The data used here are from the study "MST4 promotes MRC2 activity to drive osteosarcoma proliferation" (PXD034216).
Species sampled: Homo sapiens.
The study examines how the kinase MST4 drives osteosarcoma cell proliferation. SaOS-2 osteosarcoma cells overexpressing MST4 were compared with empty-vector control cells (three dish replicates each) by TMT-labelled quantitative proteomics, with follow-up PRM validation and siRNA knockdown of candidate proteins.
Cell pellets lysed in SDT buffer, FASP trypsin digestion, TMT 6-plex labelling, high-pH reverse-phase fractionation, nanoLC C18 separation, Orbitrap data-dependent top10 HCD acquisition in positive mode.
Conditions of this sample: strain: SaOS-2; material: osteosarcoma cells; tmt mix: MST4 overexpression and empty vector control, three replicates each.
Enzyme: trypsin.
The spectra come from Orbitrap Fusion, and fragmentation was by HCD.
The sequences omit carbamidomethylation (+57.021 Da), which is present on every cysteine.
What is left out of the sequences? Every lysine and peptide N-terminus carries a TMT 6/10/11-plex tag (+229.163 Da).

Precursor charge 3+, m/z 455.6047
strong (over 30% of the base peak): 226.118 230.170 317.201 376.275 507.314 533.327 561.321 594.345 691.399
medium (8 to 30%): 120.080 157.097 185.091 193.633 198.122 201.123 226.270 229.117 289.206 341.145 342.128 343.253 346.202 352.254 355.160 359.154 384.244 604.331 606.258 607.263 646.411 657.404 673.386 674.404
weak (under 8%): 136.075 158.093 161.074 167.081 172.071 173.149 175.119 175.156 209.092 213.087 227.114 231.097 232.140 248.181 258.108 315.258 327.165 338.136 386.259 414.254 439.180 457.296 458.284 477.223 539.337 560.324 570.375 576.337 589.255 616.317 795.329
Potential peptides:
* SPFLPSMK (almost certain)
Modifications: only the fixed ones | Molecular formula: C58[13C]8H107N11[15N]2O15S | Theoretical neutral mass: 1363.7939 Da | Share of listed intensity explained: 60% | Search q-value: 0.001 | Protein match: AT-rich interactive domain-containing protein 1B (ARID1B, Q8NFD5) | Position in protein: 1642-1649 | Taxon: Homo sapiens | Neutral mass: 1363.792 Da | Residues the ladder does not order: none
Peak assignments: 561.321: b3 | 594.345: y3 | 317.201: b1 | 376.275: y1 | 533.327: a3 | 230.170: whole tag | 691.399: y4 | 507.314: y2 | 120.080: Imm-F | 674.404: b4 | 646.411: a4 | 157.097: int(PS-28) | 185.091: int(PS) | 346.202: y4^2 | 289.206: a1 | 673.386: y4-18 | 576.337: y3-18 | 414.254: b2 | 167.081: int(PS-18) | 386.259: a2